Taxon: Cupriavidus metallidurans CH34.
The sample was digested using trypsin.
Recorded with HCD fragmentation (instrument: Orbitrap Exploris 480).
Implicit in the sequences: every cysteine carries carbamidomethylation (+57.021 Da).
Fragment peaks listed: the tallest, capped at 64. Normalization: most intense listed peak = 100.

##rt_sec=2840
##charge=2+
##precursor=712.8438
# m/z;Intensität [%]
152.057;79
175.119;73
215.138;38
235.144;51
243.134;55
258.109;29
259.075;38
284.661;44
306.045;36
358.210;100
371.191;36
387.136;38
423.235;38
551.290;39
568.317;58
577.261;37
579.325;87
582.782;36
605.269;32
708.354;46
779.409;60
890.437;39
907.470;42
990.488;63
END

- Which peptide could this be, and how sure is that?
  IEQM[Oxidation]QAEGVTFR
How sure: secure

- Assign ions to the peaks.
  175.119 y1
215.138 a2
243.134 b2
258.109 internal-EQ
371.191 b3
423.235 y3
579.325 y5
582.782 y10-H2O 2+
779.409 y7
890.437 y8-NH3
907.470 y8

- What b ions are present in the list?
  b2 and b3.